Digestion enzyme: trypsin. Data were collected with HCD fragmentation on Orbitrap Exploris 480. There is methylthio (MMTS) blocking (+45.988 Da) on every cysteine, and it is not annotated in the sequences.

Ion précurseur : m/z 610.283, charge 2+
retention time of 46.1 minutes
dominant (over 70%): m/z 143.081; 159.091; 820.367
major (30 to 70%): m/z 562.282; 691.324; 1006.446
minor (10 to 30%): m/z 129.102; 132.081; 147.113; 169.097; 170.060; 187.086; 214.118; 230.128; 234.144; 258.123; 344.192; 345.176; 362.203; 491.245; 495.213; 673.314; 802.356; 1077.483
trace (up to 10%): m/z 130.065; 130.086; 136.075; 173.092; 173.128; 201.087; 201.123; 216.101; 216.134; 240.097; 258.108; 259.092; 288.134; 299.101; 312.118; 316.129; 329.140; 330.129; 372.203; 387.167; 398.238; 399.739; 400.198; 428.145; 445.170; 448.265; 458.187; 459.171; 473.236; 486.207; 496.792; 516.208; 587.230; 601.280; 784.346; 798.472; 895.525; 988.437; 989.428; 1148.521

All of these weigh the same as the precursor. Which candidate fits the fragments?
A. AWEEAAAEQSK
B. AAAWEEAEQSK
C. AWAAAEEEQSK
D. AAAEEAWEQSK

AAAWEEAEQSK, listed as B.

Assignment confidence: 99%
Identified fragments:
Imm-W	159.091
y7	820.367
b2	143.081
y6	691.324
y8	1006.446
y5	562.282
y7-H2O	802.356
internal AW	258.123
internal AW-CO	230.128
b3	214.118
y3	362.203
y9	1077.483
y2	234.144
y1-H2O	129.102
y3-NH3	345.176
y6-H2O	673.314
y4	491.245
y8-NH3++	495.213
y1	147.113
y3-H2O	344.192
internal WE	316.129
internal EA	201.087
a4	372.203
internal EEA-H2O	312.118
y4-H2O	473.236
internal EEA	330.129
b4	400.198
y1-NH3	130.086
internal AWE	387.167
internal EEAE	459.171
y8-NH3	989.428
internal EE	259.092
internal EQ	258.108
internal WE-CO	288.134
precursor-H2O++	601.280
internal WEE	445.170
internal EA-CO	173.092
internal EAEQ	458.187
y10	1148.521
internal EQ-H2O	240.097
internal AWEE	516.208
y2-H2O	216.134
y8-H2O	988.437